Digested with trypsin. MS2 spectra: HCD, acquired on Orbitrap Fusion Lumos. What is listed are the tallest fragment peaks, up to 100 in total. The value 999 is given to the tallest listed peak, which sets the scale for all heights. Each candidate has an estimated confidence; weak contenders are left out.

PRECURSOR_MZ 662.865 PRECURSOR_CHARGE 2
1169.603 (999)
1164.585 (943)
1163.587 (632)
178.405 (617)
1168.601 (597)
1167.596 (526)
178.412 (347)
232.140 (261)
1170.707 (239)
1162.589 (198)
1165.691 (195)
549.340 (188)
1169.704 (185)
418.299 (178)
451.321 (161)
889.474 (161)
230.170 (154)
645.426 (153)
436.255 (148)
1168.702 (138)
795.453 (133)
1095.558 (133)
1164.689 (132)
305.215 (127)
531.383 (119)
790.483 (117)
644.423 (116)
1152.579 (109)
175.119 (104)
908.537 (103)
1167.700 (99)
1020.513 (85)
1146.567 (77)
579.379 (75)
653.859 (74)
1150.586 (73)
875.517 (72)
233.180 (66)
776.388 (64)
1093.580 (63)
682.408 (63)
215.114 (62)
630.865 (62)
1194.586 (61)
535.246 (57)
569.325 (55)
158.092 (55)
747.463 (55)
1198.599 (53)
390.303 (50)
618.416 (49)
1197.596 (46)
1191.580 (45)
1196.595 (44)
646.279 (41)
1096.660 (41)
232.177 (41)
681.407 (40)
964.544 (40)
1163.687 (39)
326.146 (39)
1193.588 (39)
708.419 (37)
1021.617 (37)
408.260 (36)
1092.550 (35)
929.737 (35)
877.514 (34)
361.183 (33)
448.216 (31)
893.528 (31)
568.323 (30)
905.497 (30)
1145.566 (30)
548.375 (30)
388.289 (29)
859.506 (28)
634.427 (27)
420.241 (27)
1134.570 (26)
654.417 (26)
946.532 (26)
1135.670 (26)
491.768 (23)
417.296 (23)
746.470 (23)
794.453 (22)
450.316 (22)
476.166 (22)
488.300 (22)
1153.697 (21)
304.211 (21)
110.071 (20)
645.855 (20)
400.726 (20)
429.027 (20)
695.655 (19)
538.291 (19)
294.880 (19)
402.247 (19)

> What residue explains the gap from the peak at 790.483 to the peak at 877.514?
Gap of 87.031 observed, consistent with residue mass 87.032 for serine (S).

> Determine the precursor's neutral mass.
A neutral mass of 1323.715 Da follows from (m/z − 1.00728) × 2.

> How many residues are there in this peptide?
The peptide is 9 residues long.

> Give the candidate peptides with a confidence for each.
1) [TMTpro]-MLLQSSEGR	very high, 99%

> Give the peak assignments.
- 158.092: y1-NH3
- 175.119: y1
- 215.114: y2-NH3
- 232.140: y2
- 305.215: cleaved tag
- 361.183: y3
- 408.260: a1
- 436.255: b1
- 448.216: y4
- 535.246: y5
- 549.340: b2
- 634.427: a3
- 646.279: y6-NH3
- 653.859: parent-H2O^2
- 776.388: y7
- 790.483: b4
- 859.506: b5-H2O
- 877.514: b5
- 889.474: y8
- 946.532: b6-H2O
- 964.544: b6
- 1093.580: b7

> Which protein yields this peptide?
U5 small nuclear ribonucleoprotein 200 kDa helicase (SNRNP200, O75643), residues 1367 to 1375.

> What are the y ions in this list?
y1, y2, y3, y4, y5, y7 and y8.

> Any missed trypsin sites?
No, none.